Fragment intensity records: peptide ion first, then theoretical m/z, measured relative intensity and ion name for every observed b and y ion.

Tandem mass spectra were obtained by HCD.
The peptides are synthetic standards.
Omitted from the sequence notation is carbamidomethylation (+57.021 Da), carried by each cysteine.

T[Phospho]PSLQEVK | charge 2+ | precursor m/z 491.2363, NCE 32
147.113=82 = y1
246.181=100 = y2
279.074=7 = b2
375.224=27 = y3
400.729=69 = y7²⁺
503.282=73 = y4
616.366=54 = y5
703.398=75 = y6
800.451=89 = y7

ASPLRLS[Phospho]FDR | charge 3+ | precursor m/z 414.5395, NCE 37
159.076=31 = b2
175.119=100 = y1
290.146=12 = y2
437.214=15 = y3

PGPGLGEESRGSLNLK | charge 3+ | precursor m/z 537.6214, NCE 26
147.113=6 = y1
155.081=20 = b2
309.156=2 = b4
394.243=3 = y7²⁺
422.240=6 = b5
437.759=16 = y8²⁺
502.280=3 = y9²⁺
566.801=2 = y10²⁺
595.312=32 = y11²⁺
608.304=2 = b7
619.312=2 = b13²⁺
651.854=10 = y12²⁺
676.334=13 = b14²⁺
680.365=24 = y13²⁺
728.891=72 = y14²⁺
732.876=6 = b15²⁺
737.346=5 = b8
757.402=100 = y15²⁺

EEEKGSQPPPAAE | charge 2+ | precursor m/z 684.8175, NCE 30
148.060=7 = y1
219.098=12 = y2
387.187=25 = y4
443.201=4 = b8²⁺
484.240=100 = y5
491.727=12 = b9²⁺
540.254=10 = b10²⁺
555.775=6 = y11²⁺
575.772=19 = b11²⁺
581.293=10 = y6
611.291=18 = b12²⁺
788.342=6 = b7
885.395=51 = b8
982.448=7 = b9
1150.537=6 = b11

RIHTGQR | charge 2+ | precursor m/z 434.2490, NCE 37
175.119=100 = y1
254.653=6 = b4²⁺
270.192=13 = b2
283.164=10 = b5²⁺
299.656=31 = y5²⁺
303.178=6 = y2
347.193=10 = b6²⁺
356.198=7 = y6²⁺
360.199=22 = y3
407.251=31 = b3
461.247=50 = y4
508.299=6 = b4
565.320=31 = b5
598.306=76 = y5
693.379=37 = b6
711.390=65 = y6